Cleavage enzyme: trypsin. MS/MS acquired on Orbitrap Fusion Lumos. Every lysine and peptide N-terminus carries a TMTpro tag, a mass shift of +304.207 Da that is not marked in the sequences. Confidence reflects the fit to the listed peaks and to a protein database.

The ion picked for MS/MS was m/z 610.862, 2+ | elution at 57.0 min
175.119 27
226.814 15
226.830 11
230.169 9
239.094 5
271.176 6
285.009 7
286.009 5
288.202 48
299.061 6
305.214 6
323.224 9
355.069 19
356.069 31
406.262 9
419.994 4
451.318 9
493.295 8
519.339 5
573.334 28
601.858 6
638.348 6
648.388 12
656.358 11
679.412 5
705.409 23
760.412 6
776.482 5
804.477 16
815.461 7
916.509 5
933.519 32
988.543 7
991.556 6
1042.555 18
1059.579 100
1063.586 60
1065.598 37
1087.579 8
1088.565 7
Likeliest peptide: TLEGVEIR
Posterior probability: 99%
Other contenders: none
Modified residues: only the fixed ones
Chemical formula: C47[13C]7H94N12[15N]2O17
Calculated mass: 1219.7097 Da
Backbone bonds with an ion: 6 of 7
Precursor neutral mass: 1219.709 Da
Residues whose order the peaks leave open: L2-E3
Fragment assignments:
175.119 27 y1+
226.814 15 n/a
226.830 11 n/a
230.169 9 n/a
239.094 5 n/a
271.176 6 y2-NH3+
285.009 7 n/a
286.009 5 n/a
288.202 48 y2+
299.061 6 n/a
305.214 6 whole tag
323.224 9 n/a
355.069 19 n/a
356.069 31 n/a
406.262 9 b1+
419.994 4 n/a
451.318 9 n/a
493.295 8 n/a
519.339 5 n/a
573.334 28 y5+
601.858 6 p-H2O++
638.348 6 n/a
648.388 12 b3+
656.358 11 n/a
679.412 5 n/a
705.409 23 b4+
760.412 6 n/a
776.482 5 a5+
804.477 16 b5+
815.461 7 y7+
916.509 5 n/a
933.519 32 b6+
988.543 7 n/a
991.556 6 n/a
1042.555 18 n/a
1059.579 100 n/a
1063.586 60 n/a
1065.598 37 n/a
1087.579 8 n/a
1088.565 7 n/a